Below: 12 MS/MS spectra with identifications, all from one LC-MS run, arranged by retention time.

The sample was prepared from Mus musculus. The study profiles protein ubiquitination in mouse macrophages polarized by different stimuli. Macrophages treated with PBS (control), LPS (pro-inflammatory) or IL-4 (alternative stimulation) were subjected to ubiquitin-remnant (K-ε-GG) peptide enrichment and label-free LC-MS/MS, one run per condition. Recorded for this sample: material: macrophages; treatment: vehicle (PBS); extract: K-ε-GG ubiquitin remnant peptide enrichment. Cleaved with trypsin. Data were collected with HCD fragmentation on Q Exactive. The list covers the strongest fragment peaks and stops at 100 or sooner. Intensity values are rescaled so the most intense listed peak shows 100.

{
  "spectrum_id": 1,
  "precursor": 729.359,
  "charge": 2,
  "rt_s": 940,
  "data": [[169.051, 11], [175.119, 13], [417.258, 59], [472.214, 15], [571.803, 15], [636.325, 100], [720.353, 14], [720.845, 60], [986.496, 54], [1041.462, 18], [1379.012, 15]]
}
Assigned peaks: 175.119 -> y(1) +R | 417.258 -> y(2) +K[GG] | 986.496 -> y(7) | 571.803 -> y(8)++ +R | 636.325 -> y(9)++ +E | 472.214 -> b(4) | 1041.462 -> b(9) | 720.353 -> parent-H2O++ | 720.845 -> parent-NH3++
Leading candidate: GEERPTQNEK[GG]R
How sure: near certain
Other candidates: nothing close
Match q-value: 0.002 | Organism: Mus musculus | Observed mass: 1456.703 Da | Order not shown by the fragments: G1-E2, P5-E9

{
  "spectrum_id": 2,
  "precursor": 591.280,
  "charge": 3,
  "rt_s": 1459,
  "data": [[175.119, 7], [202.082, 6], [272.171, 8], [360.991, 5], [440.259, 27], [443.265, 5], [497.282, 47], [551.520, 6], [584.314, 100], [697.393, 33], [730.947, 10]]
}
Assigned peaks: 175.119 -> y(1) +R | 272.171 -> y(2) +P | 440.259 -> y(4) +PA | 497.282 -> y(5) +G | 584.314 -> y(6) +S | 697.393 -> y(7) +L | 202.082 -> b(3) +GGS
Leading candidate: GGSGGNSSNDK[GG]LSGPAPR
How sure: very likely
Other candidates: nothing close
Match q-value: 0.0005 | Organism: Mus musculus | Observed mass: 1770.818 Da | Order not shown by the fragments: G1-S3, G4-K11, P15-A16

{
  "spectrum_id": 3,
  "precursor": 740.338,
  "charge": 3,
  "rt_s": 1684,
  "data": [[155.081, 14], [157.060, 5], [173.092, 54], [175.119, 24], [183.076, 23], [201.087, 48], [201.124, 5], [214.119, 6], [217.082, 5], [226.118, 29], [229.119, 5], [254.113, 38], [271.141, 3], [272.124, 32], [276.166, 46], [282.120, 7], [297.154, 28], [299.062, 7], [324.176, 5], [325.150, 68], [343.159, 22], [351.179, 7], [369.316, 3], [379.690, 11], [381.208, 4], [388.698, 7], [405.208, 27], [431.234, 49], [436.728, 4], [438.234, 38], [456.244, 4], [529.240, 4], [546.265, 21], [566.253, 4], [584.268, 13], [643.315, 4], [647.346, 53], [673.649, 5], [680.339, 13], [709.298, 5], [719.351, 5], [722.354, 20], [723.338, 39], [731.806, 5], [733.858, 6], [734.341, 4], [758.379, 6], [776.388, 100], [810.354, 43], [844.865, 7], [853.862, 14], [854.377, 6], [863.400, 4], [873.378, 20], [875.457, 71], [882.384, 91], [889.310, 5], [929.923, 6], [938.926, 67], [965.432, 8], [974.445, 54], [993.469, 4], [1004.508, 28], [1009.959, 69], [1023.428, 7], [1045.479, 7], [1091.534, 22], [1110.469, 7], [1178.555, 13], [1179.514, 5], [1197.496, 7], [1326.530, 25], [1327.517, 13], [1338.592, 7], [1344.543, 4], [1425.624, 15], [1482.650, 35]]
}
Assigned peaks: 175.119 -> y(1) +R | 276.166 -> y(2) +T | 405.208 -> y(3) +E | 647.346 -> y(4) +K[GG] | 324.176 -> y(4)++ | 776.388 -> y(5) +E | 388.698 -> y(5)++ | 875.457 -> y(6) +V | 438.234 -> y(6)++ | 1004.508 -> y(7) +E | 1091.534 -> y(8) +S | 546.265 -> y(8)++ | 1178.555 -> y(9) +S | 1338.592 -> y(10) +C[Carbamidomethyl] | 1425.624 -> y(11) +S | 1482.650 -> y(12) +G | 810.354 -> y(13)++ +H | 882.384 -> y(15)++ +GS | 938.926 -> y(16)++ +L | 974.445 -> y(17)++ +A | 1009.959 -> y(18)++ +A | 1045.479 -> y(19)++ +A | 201.087 -> b(2) +EA | 272.124 -> b(3) +A | 343.159 -> b(4) +A | 456.244 -> b(5) +L | 1344.543 -> b(14) | 758.379 -> y(5)-H2O | 379.690 -> y(5)-H2O++ | 844.865 -> y(14)-H2O++ | 873.378 -> y(15)-H2O++ | 929.923 -> y(16)-H2O++ | 965.432 -> y(17)-H2O++ | 183.076 -> b(2)-H2O | 254.113 -> b(3)-H2O | 325.150 -> b(4)-H2O | 719.351 -> b(8)-H2O | 863.400 -> b(10)-H2O | 1023.428 -> b(11)-H2O | 1110.469 -> b(12)-H2O | 1197.496 -> b(13)-H2O | 1326.530 -> b(14)-H2O | 173.092 -> a(2) | 734.341 -> parent-H2O+++ | 201.124 -> int. EV-CO | 214.119 -> int. AAA | 217.082 -> int. SE | 229.119 -> int. EV | 282.120 -> int. GSH
Leading candidate: EAAALGSHGSC[Carbamidomethyl]SSEVEK[GG]ETR
How sure: near certain
Other candidates: nothing close
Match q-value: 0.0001 | Organism: Mus musculus | Observed mass: 2217.992 Da | Order not shown by the fragments: G6-S7

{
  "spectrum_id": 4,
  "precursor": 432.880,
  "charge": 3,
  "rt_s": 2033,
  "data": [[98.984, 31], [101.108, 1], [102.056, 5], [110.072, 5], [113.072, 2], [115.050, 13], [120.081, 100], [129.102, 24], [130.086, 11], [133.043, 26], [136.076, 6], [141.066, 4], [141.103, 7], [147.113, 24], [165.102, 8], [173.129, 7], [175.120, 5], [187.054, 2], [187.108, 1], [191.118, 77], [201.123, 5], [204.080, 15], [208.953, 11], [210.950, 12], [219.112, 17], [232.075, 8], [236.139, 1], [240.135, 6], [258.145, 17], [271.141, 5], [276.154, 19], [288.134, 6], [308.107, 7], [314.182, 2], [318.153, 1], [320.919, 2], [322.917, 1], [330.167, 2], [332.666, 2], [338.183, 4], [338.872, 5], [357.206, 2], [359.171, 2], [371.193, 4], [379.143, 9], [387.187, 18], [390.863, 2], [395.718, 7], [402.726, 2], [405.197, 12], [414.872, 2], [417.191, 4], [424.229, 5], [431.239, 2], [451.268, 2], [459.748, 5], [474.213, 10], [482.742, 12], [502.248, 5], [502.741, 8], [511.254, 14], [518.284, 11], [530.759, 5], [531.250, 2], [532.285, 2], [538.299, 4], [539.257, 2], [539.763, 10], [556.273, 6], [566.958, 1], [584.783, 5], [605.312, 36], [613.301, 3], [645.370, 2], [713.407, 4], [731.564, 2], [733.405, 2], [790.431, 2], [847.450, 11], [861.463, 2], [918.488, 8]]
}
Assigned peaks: 147.113 -> y(1) +K | 276.154 -> y(2) +E | 405.197 -> y(3) +E | 518.284 -> y(4) +I | 605.312 -> y(5) +S | 847.450 -> y(6) +K[GG] | 424.229 -> y(6)++ | 918.488 -> y(7) +A | 459.748 -> y(7)++ | 539.763 -> y(8)++ +C[Carbamidomethyl] | 613.301 -> y(9)++ +F | 219.112 -> b(2) +AF | 379.143 -> b(3) +C[Carbamidomethyl] | 129.102 -> y(1)-H2O | 130.086 -> y(1)-NH3 | 258.145 -> y(2)-H2O | 387.187 -> y(3)-H2O | 530.759 -> y(8)-H2O++ | 531.250 -> y(8)-NH3++ | 191.118 -> a(2) | 173.129 -> int. SI-CO | 201.123 -> int. SI | 204.080 -> int. C[Carbamidomethyl]A-CO | 232.075 -> int. C[Carbamidomethyl]A | 308.107 -> int. FC[Carbamidomethyl] | 314.182 -> int. AK[GG] | 330.167 -> int. SIE | 474.213 -> int. C[Carbamidomethyl]AK[GG] | 101.108 -> imm(K) | 102.056 -> imm(E) | 120.081 -> imm(F) | 133.043 -> imm(C(cam))
Leading candidate: AFC[Carbamidomethyl]AK[GG]SIEEK
How sure: near certain
Other candidates: nothing close
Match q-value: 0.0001 | Organism: Mus musculus | Observed mass: 1295.618 Da | Order not shown by the fragments: none

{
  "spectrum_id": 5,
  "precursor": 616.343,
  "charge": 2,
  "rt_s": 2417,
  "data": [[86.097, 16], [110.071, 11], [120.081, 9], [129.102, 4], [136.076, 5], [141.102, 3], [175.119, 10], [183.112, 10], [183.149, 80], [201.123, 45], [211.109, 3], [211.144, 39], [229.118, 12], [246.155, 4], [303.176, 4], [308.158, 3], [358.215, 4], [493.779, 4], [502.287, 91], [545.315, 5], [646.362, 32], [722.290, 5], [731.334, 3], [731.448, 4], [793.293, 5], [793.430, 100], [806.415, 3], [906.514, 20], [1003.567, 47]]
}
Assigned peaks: 175.119 -> y(1) +R | 303.176 -> y(2) +Q | 545.315 -> y(3) +K[GG] | 646.362 -> y(4) +T | 793.430 -> y(5) +F | 906.514 -> y(6) +I | 1003.567 -> y(7) +P | 502.287 -> y(7)++ | 229.118 -> b(2) +EV | 211.109 -> b(2)-H2O | 308.158 -> b(3)-H2O | 201.123 -> a(2) | 183.149 -> int. PI-CO | 211.144 -> int. PI | 358.215 -> int. PIF | 86.097 -> imm(L/I) | 120.081 -> imm(F)
Leading candidate: EVPIFTK[GG]QR
How sure: near certain
Other candidates: nothing close
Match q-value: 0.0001 | Organism: Mus musculus | Observed mass: 1230.671 Da | Order not shown by the fragments: E1-V2

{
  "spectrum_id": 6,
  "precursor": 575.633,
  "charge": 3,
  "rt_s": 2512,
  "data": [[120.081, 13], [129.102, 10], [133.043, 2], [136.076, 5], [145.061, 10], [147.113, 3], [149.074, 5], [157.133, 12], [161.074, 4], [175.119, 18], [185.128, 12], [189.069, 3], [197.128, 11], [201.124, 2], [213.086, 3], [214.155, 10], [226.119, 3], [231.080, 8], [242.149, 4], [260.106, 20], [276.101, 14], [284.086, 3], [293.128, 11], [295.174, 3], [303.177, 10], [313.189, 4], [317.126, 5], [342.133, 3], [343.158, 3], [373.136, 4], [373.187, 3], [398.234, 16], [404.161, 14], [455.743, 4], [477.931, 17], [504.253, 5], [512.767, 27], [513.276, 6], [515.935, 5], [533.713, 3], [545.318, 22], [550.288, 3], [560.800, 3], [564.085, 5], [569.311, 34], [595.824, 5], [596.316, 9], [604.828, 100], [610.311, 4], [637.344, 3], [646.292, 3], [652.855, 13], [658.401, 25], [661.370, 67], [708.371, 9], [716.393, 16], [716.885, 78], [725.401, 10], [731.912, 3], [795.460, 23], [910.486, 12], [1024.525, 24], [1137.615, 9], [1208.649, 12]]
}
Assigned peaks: 175.119 -> y(1) +R | 303.177 -> y(2) +Q | 545.318 -> y(3) +K[GG] | 658.401 -> y(4) +L | 795.460 -> y(5) +H | 398.234 -> y(5)++ | 910.486 -> y(6) +D | 455.743 -> y(6)++ | 1024.525 -> y(7) +N | 512.767 -> y(7)++ | 1137.615 -> y(8) +L | 569.311 -> y(8)++ | 1208.649 -> y(9) +A | 604.828 -> y(9)++ | 661.370 -> y(10)++ +I | 725.401 -> y(11)++ +Q | 145.061 -> b(2) +SG | 276.101 -> b(3) +M | 404.161 -> b(4) +Q | 504.253 -> y(7)-NH3++ | 560.800 -> y(8)-NH3++ | 595.824 -> y(9)-H2O++ | 596.316 -> y(9)-NH3++ | 652.855 -> y(10)-NH3++ | 716.393 -> y(11)-H2O++ | 716.885 -> y(11)-NH3++ | 157.133 -> int. IA-CO | 161.074 -> int. GM-CO | 185.128 -> int. IA | 189.069 -> int. GM | 214.155 -> int. QI-CO | 242.149 -> int. QI | 260.106 -> int. MQ | 313.189 -> int. QIA | 317.126 -> int. GMQ | 373.187 -> int. MQI
Leading candidate: SGMQIALNDHLK[GG]QR
How sure: near certain
Other candidates: nothing close
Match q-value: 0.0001 | Observed mass: 1723.877 Da | Order not shown by the fragments: S1-G2

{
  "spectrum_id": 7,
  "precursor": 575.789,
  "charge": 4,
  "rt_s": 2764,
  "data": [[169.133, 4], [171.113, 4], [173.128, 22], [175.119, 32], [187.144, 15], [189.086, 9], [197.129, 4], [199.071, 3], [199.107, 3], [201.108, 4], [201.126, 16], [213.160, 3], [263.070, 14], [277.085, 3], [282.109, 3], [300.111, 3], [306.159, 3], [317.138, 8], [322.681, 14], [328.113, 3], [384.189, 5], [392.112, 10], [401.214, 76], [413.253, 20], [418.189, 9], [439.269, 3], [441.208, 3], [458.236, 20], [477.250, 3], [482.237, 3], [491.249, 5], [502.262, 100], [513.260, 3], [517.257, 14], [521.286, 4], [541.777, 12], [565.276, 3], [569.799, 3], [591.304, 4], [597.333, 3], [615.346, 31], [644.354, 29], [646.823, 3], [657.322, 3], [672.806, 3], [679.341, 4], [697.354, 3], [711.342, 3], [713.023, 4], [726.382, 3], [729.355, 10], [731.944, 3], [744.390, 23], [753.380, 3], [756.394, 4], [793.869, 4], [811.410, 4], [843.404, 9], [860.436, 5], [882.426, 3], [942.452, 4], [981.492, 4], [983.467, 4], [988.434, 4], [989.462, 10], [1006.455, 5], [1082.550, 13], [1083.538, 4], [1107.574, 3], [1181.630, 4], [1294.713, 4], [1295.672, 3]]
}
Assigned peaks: 175.119 -> y(1) +R | 401.214 -> y(3) +PE | 201.108 -> y(3)++ | 502.262 -> y(4) +T | 615.346 -> y(5) +L | 744.390 -> y(6) +E | 1006.455 -> y(8) +DM[Oxidation] | 201.126 -> b(2) +VT | 517.257 -> b(4) +C[Carbamidomethyl]R | 477.250 -> b(7)++ +PPK[GG] | 1082.550 -> b(8) +E | 541.777 -> b(8)++ | 1181.630 -> b(9) +V | 591.304 -> b(9)++ | 1294.713 -> b(10) +I | 843.404 -> b(13)++ +DM[Oxidation]E | 384.189 -> y(3)-NH3 | 597.333 -> y(5)-H2O | 726.382 -> y(6)-H2O | 942.452 -> y(8)-CH4SO | 988.434 -> y(8)-H2O | 173.128 -> a(2) | 171.113 -> int. TP-CO | 199.107 -> int. TP | 213.160 -> int. VI | 263.070 -> int. DM[Oxidation] | 277.085 -> int. M[Oxidation]E | 317.138 -> int. C[Carbamidomethyl]R | 392.112 -> int. DM[Oxidation]E | 418.189 -> int. TC[Carbamidomethyl]R
Leading candidate: VTC[Carbamidomethyl]RPPK[GG]EVIDM[Oxidation]ELTPER
How sure: near certain
Other candidates: nothing close
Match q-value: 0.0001 | Organism: Mus musculus | Observed mass: 2299.127 Da | Order not shown by the fragments: V1-T2, C3-R4, P5-K7, D11-M12, P16-E17

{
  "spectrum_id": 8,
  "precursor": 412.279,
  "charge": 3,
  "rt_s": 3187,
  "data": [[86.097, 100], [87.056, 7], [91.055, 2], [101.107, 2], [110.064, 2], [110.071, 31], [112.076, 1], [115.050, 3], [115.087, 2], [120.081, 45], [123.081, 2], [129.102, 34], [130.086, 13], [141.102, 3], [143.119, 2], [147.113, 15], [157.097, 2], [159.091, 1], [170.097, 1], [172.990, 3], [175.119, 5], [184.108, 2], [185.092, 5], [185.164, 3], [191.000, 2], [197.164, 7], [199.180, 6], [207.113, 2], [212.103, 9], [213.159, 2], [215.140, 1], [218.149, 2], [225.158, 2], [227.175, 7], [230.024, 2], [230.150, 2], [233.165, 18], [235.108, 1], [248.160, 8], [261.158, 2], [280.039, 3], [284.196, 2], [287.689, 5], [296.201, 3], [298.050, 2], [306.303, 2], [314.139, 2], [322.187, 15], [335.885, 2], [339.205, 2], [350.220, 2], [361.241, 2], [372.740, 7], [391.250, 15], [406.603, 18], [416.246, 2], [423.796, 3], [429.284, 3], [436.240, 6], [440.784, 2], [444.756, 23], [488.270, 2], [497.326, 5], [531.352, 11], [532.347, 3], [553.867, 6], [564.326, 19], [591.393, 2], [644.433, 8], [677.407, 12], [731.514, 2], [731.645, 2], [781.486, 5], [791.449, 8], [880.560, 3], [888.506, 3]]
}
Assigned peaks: 147.113 -> y(1) +K | 248.160 -> y(2) +T | 361.241 -> y(3) +L | 531.352 -> y(5) +GL | 644.433 -> y(6) +L | 781.486 -> y(7) +H | 391.250 -> y(7)++ | 880.560 -> y(8) +V | 440.784 -> y(8)++ | 497.326 -> y(9)++ +L | 553.867 -> y(10)++ +I | 591.393 -> b(5) | 296.201 -> b(5)++ | 129.102 -> y(1)-H2O | 130.086 -> y(1)-NH3 | 230.150 -> y(2)-H2O | 225.158 -> b(2)-NH3 | 287.689 -> b(5)-NH3++ | 372.740 -> b(7)-NH3++ | 429.284 -> b(8)-NH3++ | 101.107 -> a(1) | 406.603 -> parent-NH3+++ | 185.164 -> int. LV-CO | 199.180 -> int. IL-CO | 213.159 -> int. LV | 215.140 -> int. LT | 227.175 -> int. IL | 284.196 -> int. LGL | 350.220 -> int. LVH | 86.097 -> imm(L/I) | 110.071 -> imm(H)
Leading candidate: KILVHLGLLTK
How sure: near certain
Other candidates: nothing close
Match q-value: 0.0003 | Organism: Mus musculus | Observed mass: 1233.815 Da | Order not shown by the fragments: G7-L8

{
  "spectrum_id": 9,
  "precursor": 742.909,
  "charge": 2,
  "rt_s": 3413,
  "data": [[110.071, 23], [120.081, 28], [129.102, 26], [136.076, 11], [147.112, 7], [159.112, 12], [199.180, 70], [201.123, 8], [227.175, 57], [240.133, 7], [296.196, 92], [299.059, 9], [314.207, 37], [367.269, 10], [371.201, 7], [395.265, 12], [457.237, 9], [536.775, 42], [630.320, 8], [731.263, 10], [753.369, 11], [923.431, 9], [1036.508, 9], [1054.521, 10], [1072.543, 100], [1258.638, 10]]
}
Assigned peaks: 457.237 -> y(4) | 1072.543 -> y(8) | 536.775 -> y(8)++ | 1258.638 -> y(10) +SV | 227.175 -> b(2) +LL | 314.207 -> b(3) +S | 1054.521 -> y(8)-H2O | 296.196 -> b(3)-H2O | 395.265 -> b(4)-H2O | 199.180 -> a(2) | 201.123 -> int. LS | 753.369 -> int. PFEK[GG]H | 110.071 -> imm(H) | 120.081 -> imm(F)
Leading candidate: LLSVPFEK[GG]HSTL
How sure: very likely
Other candidates: nothing close
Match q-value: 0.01 | Organism: Mus musculus | Observed mass: 1483.803 Da | Order not shown by the fragments: P5-K8, H9-L12

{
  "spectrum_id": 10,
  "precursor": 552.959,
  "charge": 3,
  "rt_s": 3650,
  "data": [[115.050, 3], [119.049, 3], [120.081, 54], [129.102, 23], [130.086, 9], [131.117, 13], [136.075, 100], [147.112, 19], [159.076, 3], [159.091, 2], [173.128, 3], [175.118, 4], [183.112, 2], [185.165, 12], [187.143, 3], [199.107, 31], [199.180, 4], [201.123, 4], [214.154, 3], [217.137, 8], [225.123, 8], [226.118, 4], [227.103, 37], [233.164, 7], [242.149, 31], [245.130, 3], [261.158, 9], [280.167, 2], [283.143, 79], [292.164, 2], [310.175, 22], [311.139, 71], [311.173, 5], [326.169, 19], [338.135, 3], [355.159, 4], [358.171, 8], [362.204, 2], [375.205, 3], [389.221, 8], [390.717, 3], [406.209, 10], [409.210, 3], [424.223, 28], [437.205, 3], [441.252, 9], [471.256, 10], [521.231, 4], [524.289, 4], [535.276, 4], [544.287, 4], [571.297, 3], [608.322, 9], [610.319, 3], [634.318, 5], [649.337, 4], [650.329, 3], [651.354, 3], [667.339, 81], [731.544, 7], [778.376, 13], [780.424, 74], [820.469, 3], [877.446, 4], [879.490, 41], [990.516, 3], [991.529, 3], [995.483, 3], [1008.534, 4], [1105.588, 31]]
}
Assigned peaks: 147.112 -> y(1) +K | 310.175 -> y(2) +Y | 667.339 -> y(4) +DK[GG] | 780.424 -> y(5) +L | 390.717 -> y(5)++ | 879.490 -> y(6) +V | 1008.534 -> y(7) +E | 1105.588 -> y(8) +P | 311.139 -> b(2) +YF | 424.223 -> b(3) +L | 649.337 -> b(5) +QP | 778.376 -> b(6) +E | 877.446 -> b(7) +V | 129.102 -> y(1)-H2O | 130.086 -> y(1)-NH3 | 292.164 -> y(2)-H2O | 544.287 -> y(8)-H2O++ | 608.322 -> y(9)-H2O++ | 406.209 -> b(3)-H2O | 283.143 -> a(2) | 199.107 -> int. PE-CO | 214.154 -> int. LQ-CO | 226.118 -> int. QP | 227.103 -> int. PE | 233.164 -> int. FL-CO | 242.149 -> int. LQ | 261.158 -> int. FL | 326.169 -> int. PEV | 355.159 -> int. QPE | 358.171 -> int. DK[GG] | 389.221 -> int. FLQ | 471.256 -> int. LDK[GG] | 521.231 -> int. DK[GG]Y | 634.318 -> int. LDK[GG]Y | 120.081 -> imm(F) | 136.075 -> imm(Y)
Leading candidate: YFLQPEVLDK[GG]YK
How sure: near certain
Other candidates: nothing close
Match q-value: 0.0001 | Organism: Mus musculus | Observed mass: 1655.855 Da | Order not shown by the fragments: Y1-F2, D9-K10

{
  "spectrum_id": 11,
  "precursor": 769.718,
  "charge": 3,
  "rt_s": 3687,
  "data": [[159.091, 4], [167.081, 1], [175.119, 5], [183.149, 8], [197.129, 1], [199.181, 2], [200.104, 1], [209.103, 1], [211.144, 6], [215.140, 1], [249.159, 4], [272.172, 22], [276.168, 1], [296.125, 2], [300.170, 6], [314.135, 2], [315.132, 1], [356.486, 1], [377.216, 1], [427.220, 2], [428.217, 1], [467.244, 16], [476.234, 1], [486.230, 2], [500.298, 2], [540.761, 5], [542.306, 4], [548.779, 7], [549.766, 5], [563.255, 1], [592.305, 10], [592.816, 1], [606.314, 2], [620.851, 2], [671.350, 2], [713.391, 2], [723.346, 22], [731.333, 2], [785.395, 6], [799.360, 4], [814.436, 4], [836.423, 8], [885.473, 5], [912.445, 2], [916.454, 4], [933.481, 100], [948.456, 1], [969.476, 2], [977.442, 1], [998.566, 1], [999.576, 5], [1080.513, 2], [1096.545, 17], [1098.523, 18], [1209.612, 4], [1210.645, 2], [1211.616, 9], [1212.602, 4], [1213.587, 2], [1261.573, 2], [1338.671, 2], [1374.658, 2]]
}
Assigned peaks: 175.119 -> y(1) +R | 276.168 -> y(2) +T | 377.216 -> y(3) +T | 592.305 -> y(5) +NT | 723.346 -> y(6) +M | 836.423 -> y(7) +I | 933.481 -> y(8) +P | 467.244 -> y(8)++ | 1096.545 -> y(9) +Y | 548.779 -> y(9)++ | 1209.612 -> y(10) +I | 1338.671 -> y(11) +E | 300.170 -> b(2) +LW | 542.306 -> b(3) +K[GG] | 671.350 -> b(4) +E | 785.395 -> b(5) +N | 969.476 -> b(7) +PS | 1098.523 -> b(8) +E | 549.766 -> b(8)++ | 1211.616 -> b(9) +I | 606.314 -> b(9)++ | 1374.658 -> b(10) +Y | 916.454 -> y(8)-NH3 | 476.234 -> b(7)-H2O++ | 1080.513 -> b(8)-H2O | 540.761 -> b(8)-H2O++ | 272.172 -> a(2) | 183.149 -> int. PI-CO | 211.144 -> int. PI | 296.125 -> int. PSE-H2O | 314.135 -> int. PSE | 427.220 -> int. PSEI | 486.230 -> int. K[GG]EN | 159.091 -> imm(W)
Leading candidate: LWK[GG]ENPSEIYPIMNTTTR
How sure: near certain
Other candidates: nothing close
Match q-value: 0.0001 | Organism: Mus musculus | Observed mass: 2306.132 Da | Order not shown by the fragments: L1-W2, P6-S7, N14-T15

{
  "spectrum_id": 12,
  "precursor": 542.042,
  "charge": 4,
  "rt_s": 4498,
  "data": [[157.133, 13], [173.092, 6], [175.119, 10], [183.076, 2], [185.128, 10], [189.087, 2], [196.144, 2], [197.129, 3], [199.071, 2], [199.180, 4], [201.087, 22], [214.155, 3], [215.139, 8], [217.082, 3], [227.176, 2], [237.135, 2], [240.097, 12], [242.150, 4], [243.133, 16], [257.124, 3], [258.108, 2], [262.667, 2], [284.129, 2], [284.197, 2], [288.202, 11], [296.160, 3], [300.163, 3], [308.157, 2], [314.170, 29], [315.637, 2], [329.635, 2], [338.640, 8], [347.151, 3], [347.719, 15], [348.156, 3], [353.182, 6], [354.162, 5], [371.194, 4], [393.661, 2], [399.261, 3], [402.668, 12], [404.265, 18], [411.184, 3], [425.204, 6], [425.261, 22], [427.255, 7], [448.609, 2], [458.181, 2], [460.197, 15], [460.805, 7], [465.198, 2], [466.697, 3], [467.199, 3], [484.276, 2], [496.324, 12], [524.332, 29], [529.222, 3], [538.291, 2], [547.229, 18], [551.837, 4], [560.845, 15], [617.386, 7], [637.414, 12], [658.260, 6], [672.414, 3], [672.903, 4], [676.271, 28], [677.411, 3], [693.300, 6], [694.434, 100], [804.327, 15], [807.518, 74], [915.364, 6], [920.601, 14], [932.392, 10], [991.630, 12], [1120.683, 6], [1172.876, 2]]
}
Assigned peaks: 175.119 -> y(1) +R | 288.202 -> y(2) +L | 425.261 -> y(3) +H | 524.332 -> y(4) +V | 262.667 -> y(4)++ | 637.414 -> y(5) +I | 694.434 -> y(6) +G | 347.719 -> y(6)++ | 807.518 -> y(7) +L | 404.265 -> y(7)++ | 920.601 -> y(8) +I | 460.805 -> y(8)++ | 496.324 -> y(9)++ +A | 1120.683 -> y(10) +E | 560.845 -> y(10)++ | 617.386 -> y(11)++ +L | 300.163 -> b(2) +K[GG]G | 460.197 -> b(3) +C[Carbamidomethyl] | 547.229 -> b(4) +S | 676.271 -> b(5) +E | 338.640 -> b(5)++ | 804.327 -> b(6) +Q | 402.668 -> b(6)++ | 932.392 -> b(7) +Q | 466.697 -> b(7)++ | 677.411 -> y(6)-NH3 | 551.837 -> y(10)-H2O++ | 672.414 -> y(12)-H2O++ | 672.903 -> y(12)-NH3++ | 529.222 -> b(4)-H2O | 658.260 -> b(5)-H2O | 329.635 -> b(5)-H2O++ | 393.661 -> b(6)-H2O++ | 915.364 -> b(7)-NH3 | 458.181 -> b(7)-NH3++ | 157.133 -> int. AI-CO | 173.092 -> int. EA-CO | 183.076 -> int. EA-H2O | 185.128 -> int. AI | 189.087 -> int. SE-CO | 199.071 -> int. SE-H2O | 199.180 -> int. IL-CO | 201.087 -> int. EA | 214.155 -> int. QL-CO | 215.139 -> int. LE-CO | 217.082 -> int. SE | 227.176 -> int. IL | 237.135 -> int. VH | 240.097 -> int. EQ-H2O | 242.150 -> int. QL | 243.133 -> int. LE | 257.124 -> int. QQ | 258.108 -> int. EQ | 284.197 -> int. ILG | 296.160 -> int. LEA-H2O | 314.170 -> int. LEA | 353.182 -> int. QLE-H2O | 371.194 -> int. QLE | 427.255 -> int. LEAI | 467.199 -> b(7)++ isotope
Leading candidate: K[GG]GC[Carbamidomethyl]SEQQLEAILGIVHLR
How sure: near certain
Other candidates: nothing close
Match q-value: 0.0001 | Organism: Mus musculus | Observed mass: 2164.139 Da | Order not shown by the fragments: K1-G2